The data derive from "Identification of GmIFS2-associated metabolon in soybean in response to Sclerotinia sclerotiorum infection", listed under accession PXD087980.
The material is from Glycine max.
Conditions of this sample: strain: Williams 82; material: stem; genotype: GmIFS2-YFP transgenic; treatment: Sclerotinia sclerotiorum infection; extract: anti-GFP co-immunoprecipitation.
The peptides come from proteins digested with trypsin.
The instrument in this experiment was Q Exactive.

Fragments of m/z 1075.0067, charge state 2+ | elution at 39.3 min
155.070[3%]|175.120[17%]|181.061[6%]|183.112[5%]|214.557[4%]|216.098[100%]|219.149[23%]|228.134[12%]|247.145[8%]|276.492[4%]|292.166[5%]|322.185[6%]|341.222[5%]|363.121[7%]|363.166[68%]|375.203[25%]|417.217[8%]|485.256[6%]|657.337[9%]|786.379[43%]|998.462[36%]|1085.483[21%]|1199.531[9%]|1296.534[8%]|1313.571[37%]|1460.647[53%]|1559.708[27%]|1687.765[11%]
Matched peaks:
m/z 175.120: y_1
m/z 216.098: b_2
m/z 219.149: internal FV-CO
m/z 228.134: internal VQ
m/z 247.145: internal FV
m/z 322.185: y_2
m/z 363.166: b_3
m/z 375.203: internal QFV
m/z 485.256: y_3
m/z 657.337: y_5
m/z 786.379: y_6
m/z 998.462: y_8
m/z 1085.483: y_9
m/z 1199.531: y_10
m/z 1296.534: y_11-NH3
m/z 1313.571: y_11
m/z 1460.647: y_12
m/z 1559.708: y_13
m/z 1687.765: y_14
Best match: SQFVQVFNNSPDETAYFR
Assignment confidence: 99%
Other candidates: n/a
PTMs: none
Calculated mass: 2147.9912 Da
Error: +3.5 ppm
Neutral mass: 2147.999 Da
Order not shown by the fragments: S1-Q2, P11-D12, T14-A15